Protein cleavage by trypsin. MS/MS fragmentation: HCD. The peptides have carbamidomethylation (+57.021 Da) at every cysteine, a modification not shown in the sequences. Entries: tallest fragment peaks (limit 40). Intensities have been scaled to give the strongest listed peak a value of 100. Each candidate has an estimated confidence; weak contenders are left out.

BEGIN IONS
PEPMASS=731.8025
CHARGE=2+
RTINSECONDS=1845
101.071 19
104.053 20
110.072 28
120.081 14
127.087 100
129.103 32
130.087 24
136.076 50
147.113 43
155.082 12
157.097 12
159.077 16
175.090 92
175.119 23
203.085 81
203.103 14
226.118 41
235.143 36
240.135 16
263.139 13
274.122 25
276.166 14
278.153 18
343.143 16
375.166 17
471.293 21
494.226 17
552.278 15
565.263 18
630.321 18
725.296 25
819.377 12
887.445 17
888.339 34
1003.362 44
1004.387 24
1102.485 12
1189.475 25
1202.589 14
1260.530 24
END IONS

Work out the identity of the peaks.
147.11 y1 +K; 278.15 y2 +M; 494.23 y4 +SE; 565.26 y5 +A; 725.30 y6 +C; 1189.48 y10; 1260.53 y11 +A; 203.09 b2 +AM; 274.12 b3 +A; 129.10 y1-H2O; 130.09 y1-NH3; 343.14 b4-H2O; 175.09 a2; 159.08 AS internal; 104.05 imm M; 136.08 imm Y

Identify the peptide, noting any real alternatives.
AMASVDYCASEMK [almost certain]

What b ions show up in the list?
b2 and b3.

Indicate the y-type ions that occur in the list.
y1, y2, y4, y5, y6, y10 and y11.

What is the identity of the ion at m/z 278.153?
The peak at m/z 278.153 is the ion y2, which here means the last 2 residues (MK), charge 1+.

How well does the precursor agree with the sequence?
Error -2.3 ppm vs. calculated m/z 731.8042.